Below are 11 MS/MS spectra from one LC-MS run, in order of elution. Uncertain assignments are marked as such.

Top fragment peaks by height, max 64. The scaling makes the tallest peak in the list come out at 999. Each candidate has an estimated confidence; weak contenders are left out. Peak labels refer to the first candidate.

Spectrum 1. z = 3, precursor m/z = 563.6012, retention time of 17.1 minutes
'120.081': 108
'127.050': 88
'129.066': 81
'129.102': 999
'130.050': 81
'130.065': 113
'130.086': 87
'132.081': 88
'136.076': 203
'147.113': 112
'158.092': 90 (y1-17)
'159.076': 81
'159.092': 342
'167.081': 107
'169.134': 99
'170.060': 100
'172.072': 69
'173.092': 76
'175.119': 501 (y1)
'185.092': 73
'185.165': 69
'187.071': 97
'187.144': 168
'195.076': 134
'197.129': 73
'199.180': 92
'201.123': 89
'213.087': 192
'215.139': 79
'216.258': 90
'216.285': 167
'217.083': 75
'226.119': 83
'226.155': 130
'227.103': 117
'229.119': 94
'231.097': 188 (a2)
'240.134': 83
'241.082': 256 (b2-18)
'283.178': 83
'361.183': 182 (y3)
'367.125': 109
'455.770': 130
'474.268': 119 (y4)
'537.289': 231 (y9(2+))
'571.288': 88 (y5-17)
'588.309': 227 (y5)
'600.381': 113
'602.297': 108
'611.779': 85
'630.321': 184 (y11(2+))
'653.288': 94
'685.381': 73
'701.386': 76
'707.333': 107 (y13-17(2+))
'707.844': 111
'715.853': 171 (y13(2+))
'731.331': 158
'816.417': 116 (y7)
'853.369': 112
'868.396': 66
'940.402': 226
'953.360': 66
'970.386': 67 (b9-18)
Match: EEGNGETRDINLGER
ID confidence: 0.99

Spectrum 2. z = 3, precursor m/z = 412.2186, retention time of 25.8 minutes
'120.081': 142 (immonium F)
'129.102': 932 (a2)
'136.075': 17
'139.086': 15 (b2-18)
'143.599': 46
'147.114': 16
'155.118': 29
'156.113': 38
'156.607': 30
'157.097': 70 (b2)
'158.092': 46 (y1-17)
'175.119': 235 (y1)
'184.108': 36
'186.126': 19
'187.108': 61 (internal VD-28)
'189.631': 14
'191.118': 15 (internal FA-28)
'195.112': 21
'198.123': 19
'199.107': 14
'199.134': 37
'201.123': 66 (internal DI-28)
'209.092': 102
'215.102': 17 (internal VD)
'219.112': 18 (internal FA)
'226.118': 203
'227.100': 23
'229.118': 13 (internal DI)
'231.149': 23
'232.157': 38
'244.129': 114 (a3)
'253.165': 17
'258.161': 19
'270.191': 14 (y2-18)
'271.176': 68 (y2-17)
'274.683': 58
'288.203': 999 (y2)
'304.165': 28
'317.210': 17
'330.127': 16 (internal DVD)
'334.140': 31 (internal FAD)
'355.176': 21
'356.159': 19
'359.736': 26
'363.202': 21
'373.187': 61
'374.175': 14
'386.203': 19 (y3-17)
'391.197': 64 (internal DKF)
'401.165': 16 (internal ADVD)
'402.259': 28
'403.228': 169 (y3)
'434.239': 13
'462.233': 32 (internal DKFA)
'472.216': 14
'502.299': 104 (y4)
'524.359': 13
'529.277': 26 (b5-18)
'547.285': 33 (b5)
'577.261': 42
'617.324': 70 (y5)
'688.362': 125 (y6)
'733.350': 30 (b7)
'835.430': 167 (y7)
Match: GVDKFADVDIR
ID confidence: 0.99

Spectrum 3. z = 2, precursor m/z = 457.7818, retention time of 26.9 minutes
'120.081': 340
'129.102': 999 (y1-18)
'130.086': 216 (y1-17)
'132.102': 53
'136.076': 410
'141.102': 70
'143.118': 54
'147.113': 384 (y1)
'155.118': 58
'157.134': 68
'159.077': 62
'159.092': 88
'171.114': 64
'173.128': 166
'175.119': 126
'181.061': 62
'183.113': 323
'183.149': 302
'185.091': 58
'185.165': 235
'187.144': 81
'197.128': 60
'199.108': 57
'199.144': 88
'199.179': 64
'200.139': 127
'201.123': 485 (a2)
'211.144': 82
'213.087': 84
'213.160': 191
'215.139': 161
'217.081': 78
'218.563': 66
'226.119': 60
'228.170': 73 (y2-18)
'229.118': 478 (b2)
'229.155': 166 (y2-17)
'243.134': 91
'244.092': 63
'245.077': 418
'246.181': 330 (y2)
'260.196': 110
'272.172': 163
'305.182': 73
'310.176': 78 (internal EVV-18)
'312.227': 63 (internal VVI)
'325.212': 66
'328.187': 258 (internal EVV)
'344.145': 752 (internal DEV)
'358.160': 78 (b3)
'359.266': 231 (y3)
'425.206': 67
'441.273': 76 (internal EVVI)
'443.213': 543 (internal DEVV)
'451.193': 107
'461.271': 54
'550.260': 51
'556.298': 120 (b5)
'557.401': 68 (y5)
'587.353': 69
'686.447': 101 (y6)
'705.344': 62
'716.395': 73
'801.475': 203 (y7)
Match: IDEVVIVK
ID confidence: 0.99

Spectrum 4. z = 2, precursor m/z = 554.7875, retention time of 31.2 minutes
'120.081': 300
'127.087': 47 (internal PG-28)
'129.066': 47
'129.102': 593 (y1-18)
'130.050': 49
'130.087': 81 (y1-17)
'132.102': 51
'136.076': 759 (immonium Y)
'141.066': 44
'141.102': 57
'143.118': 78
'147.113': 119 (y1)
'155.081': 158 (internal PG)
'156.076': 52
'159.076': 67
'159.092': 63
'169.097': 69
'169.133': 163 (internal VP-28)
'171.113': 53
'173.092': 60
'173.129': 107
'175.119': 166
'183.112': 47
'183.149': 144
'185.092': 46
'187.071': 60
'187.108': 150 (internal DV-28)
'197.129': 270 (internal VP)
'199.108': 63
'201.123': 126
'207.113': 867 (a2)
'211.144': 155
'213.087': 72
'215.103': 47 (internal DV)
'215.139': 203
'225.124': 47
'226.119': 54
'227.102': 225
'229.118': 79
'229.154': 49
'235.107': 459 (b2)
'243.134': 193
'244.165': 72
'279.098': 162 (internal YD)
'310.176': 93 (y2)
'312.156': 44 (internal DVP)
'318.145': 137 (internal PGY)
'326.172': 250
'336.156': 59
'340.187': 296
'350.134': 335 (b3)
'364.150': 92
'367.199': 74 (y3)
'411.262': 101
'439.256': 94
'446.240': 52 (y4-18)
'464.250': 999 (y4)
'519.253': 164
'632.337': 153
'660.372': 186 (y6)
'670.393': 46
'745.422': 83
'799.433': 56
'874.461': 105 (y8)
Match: AYDVPVPGYK
ID confidence: 0.99

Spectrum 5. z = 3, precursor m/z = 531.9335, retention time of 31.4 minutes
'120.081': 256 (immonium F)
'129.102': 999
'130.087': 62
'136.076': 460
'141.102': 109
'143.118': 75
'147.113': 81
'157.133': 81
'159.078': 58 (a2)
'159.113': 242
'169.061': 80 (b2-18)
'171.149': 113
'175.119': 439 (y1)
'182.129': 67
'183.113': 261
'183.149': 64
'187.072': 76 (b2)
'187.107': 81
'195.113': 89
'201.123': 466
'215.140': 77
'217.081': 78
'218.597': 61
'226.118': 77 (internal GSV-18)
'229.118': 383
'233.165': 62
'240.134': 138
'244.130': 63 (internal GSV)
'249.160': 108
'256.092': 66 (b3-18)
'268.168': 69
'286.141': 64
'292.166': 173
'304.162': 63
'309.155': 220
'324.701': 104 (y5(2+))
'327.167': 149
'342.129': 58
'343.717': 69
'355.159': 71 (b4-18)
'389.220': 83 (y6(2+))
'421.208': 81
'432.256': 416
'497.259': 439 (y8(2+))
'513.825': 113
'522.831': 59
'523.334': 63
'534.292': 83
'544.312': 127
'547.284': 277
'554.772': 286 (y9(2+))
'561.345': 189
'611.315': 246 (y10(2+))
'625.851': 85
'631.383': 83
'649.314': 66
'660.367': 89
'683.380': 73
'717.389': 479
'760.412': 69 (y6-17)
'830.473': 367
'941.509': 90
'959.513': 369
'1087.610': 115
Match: EGSVLDSEEGIRFR
ID confidence: 0.99

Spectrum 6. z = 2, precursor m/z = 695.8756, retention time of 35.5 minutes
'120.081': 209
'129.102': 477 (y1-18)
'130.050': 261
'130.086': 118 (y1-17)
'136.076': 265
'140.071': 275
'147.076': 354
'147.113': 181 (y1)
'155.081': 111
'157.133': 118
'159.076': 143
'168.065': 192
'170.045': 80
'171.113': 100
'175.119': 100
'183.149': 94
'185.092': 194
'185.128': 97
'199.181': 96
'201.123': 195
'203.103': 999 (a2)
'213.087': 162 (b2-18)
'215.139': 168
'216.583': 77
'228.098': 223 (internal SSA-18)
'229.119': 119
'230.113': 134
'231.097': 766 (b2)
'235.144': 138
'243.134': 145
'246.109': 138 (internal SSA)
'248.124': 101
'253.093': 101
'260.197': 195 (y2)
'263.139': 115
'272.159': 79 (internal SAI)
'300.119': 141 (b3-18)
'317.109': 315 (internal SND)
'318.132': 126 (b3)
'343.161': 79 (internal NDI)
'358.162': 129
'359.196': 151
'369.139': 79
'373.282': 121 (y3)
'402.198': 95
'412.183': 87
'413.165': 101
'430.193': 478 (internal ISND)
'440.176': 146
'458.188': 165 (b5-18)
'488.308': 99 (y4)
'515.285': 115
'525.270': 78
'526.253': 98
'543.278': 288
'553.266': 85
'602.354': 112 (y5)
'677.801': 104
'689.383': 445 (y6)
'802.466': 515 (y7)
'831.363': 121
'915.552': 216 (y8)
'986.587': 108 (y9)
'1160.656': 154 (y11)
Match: TESSAIISNDILK
ID confidence: 0.99

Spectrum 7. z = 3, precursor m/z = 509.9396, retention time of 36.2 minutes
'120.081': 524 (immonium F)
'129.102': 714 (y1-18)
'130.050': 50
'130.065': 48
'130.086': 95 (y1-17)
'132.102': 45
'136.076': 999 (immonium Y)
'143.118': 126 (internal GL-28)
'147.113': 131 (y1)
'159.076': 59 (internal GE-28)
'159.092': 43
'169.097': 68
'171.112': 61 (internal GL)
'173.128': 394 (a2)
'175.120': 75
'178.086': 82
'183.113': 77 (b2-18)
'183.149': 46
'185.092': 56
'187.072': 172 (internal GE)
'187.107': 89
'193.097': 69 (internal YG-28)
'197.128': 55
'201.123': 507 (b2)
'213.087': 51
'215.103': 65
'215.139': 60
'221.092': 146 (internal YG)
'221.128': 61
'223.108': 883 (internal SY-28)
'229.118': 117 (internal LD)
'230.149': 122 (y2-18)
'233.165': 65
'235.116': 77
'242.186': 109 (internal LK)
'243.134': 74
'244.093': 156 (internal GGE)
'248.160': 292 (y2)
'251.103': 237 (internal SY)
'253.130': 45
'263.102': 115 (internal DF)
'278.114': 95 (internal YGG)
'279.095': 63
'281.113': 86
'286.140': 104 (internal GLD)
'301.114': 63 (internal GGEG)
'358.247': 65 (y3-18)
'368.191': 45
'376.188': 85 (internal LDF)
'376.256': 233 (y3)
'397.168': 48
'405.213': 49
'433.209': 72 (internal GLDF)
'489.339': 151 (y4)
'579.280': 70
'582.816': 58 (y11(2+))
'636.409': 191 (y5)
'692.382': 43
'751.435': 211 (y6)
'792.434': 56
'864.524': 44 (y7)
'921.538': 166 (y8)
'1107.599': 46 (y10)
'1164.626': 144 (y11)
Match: ISYGGEGLDFLKTK
ID confidence: 0.99

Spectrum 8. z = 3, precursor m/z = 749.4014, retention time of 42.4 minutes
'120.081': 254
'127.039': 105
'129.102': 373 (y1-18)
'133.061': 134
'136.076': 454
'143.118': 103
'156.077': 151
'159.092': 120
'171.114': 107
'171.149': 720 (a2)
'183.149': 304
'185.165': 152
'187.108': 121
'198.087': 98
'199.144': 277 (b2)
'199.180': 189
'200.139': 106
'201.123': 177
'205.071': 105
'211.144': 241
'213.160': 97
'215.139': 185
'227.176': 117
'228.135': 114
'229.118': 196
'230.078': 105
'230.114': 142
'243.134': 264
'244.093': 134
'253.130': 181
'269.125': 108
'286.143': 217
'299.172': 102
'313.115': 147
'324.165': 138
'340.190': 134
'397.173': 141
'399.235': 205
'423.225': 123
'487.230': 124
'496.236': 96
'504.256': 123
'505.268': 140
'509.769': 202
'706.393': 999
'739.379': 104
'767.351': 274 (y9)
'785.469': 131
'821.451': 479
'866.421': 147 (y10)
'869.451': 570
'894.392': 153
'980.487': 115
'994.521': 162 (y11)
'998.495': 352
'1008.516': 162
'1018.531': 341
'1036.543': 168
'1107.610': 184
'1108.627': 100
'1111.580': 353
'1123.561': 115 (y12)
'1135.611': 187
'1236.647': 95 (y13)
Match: VVEGLDVVQAIEKVGSGSGSTSK
ID confidence: 0.90

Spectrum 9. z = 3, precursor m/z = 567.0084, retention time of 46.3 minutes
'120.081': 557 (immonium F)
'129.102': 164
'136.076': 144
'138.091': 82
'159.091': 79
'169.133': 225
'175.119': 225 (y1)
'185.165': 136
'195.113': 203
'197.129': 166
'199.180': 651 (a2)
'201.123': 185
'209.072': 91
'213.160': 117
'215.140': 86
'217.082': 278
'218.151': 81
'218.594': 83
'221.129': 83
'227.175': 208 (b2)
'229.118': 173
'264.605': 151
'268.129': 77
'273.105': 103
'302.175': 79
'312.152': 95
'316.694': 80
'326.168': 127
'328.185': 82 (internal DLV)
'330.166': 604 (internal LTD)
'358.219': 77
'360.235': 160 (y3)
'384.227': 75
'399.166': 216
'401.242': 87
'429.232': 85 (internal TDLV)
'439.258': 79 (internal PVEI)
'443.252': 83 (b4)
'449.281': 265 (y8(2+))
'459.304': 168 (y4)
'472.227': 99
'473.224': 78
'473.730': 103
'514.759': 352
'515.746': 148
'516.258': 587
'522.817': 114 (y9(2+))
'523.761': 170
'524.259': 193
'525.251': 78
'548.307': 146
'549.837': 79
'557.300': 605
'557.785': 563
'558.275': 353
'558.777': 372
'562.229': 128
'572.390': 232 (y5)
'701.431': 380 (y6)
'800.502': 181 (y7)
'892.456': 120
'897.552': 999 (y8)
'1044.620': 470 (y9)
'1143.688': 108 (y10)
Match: ILTDLVFPVEIVGKR
ID confidence: 0.99

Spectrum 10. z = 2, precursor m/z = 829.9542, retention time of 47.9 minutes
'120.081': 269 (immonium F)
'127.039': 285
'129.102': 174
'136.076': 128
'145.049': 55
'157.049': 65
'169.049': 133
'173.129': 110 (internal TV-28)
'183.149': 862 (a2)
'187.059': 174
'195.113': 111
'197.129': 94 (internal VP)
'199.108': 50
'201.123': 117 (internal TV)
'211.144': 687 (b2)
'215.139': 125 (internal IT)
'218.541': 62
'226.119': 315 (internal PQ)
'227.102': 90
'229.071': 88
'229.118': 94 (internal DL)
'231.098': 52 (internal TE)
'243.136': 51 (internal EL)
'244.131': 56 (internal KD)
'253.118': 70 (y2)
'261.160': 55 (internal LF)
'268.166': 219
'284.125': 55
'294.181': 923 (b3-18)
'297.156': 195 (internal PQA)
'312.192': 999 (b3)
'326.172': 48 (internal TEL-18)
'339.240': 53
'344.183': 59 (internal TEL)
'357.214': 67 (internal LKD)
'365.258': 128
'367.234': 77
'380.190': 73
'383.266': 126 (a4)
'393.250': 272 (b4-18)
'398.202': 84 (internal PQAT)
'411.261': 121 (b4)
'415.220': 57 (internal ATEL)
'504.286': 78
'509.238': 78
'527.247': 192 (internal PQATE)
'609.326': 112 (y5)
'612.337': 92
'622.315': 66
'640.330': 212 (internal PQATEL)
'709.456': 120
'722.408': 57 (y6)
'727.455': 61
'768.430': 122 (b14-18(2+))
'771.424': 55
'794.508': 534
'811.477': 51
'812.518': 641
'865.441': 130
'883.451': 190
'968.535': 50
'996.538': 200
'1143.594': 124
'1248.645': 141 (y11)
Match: PITVPQATELKDLFS
ID confidence: 0.80

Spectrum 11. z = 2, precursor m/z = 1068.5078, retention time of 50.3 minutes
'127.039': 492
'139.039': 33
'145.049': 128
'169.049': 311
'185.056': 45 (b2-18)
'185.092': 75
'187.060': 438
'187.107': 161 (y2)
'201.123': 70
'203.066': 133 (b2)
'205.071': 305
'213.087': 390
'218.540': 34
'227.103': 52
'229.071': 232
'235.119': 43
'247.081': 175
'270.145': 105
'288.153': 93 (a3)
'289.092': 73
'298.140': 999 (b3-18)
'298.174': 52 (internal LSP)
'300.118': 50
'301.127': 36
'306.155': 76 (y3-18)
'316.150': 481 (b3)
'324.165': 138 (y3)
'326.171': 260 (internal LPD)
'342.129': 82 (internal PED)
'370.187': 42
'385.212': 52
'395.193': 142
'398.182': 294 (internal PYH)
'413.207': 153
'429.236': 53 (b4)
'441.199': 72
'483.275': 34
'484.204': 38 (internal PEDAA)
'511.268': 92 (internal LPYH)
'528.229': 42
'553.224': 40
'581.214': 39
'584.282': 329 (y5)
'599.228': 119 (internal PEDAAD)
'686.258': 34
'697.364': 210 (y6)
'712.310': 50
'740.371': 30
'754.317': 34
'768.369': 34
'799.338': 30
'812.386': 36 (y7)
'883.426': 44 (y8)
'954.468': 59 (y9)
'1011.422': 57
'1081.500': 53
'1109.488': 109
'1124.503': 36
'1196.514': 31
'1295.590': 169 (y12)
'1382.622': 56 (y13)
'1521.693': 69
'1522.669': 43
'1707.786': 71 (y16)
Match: DSLLPDLSPEDAADLPYHPA
ID confidence: 0.99

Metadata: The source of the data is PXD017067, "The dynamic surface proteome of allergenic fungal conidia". The study profiles surface-exposed and secreted proteins of allergenic fungal conidia by trypsin shaving, comparing the Aspergillus fumigatus surface proteome across growth temperatures and germination stages, and extends the comparison to Alternaria alternata, Penicillium rubens and Cladosporium herbarum. Conditions of this sample: organism: Alternaria alternata; material: resting conidia. The peptides result from digestion with trypsin. Instrument = Q Exactive.